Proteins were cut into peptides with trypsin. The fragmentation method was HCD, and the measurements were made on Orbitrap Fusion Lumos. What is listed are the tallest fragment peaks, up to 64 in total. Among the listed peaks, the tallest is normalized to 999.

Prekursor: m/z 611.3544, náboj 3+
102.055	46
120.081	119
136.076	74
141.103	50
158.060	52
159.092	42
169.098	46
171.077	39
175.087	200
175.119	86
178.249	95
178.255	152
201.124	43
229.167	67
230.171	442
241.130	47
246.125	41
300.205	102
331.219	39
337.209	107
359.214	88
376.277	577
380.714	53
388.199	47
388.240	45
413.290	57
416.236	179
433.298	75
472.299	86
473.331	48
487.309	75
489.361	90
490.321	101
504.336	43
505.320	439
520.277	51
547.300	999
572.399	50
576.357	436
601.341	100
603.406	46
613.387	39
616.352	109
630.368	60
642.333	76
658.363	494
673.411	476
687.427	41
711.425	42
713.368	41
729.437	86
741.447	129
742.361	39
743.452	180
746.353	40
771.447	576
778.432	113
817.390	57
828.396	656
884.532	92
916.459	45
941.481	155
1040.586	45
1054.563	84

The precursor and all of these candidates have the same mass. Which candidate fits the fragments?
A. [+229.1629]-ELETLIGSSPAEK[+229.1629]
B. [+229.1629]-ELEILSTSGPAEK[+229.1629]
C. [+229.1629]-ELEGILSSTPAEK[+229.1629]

[+229.1629]-ELEGILSSTPAEK[+229.1629], listed as C. Matched b and y ions stand at 9 for A, 9 for B and 11 for C.

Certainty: high, 99%
Matched peaks: {"y1": 376.277, "y2": 505.320, "y3": 576.357, "y4": 673.411, "y4(2+)": 337.209, "b1": 359.214, "b2": 472.299, "b3": 601.341, "b4": 658.363, "b5": 771.447, "b6": 884.532, "y2-18": 487.309, "b8-18": 1040.586, "a1": 331.219, "a4": 630.368, "a5": 743.452, "int(PA-28)": 141.103, "int(PA)": 169.098, "int(LS)": 201.124, "imm. E": 102.055, "intact tag": 230.171}